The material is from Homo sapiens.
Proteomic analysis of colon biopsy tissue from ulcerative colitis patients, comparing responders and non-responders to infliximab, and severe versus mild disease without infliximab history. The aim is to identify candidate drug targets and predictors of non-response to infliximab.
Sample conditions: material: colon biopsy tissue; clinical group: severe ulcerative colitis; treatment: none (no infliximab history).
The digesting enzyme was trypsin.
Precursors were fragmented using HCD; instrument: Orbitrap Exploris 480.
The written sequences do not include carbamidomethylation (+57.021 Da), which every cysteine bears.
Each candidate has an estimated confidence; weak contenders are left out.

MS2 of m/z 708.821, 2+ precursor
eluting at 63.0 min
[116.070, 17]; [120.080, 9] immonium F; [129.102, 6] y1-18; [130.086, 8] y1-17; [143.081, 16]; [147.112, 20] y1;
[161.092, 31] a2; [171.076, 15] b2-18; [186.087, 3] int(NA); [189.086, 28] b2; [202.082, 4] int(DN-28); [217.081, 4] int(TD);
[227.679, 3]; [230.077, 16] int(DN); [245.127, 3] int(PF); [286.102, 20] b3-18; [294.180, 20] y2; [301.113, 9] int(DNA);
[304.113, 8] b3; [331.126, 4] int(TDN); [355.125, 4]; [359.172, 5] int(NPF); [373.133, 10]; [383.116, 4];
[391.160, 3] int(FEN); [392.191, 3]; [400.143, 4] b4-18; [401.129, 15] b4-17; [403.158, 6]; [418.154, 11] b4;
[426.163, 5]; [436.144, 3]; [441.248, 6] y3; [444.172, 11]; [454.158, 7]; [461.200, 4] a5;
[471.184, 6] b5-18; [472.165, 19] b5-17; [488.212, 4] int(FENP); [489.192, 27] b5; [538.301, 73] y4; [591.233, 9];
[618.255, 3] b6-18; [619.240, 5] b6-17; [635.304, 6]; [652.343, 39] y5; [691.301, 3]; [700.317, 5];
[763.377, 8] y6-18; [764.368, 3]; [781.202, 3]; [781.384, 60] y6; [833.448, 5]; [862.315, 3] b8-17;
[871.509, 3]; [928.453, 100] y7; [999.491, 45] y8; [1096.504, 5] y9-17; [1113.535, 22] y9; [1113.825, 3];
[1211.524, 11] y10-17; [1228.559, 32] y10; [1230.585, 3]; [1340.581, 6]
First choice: STDNAFENPFFK
Assignment confidence: secure
Modified residues: none | Elemental formula: C65H89N15O21 | Theoretical neutral mass: 1415.6357 Da | Bonds covered: 10 of 11 | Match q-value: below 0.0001 | Protein: Disabled homolog 2 (DAB2, P98082) | Residues: 729-740 | Taxon: Homo sapiens | Order not fixed by the main ion series: S1-T2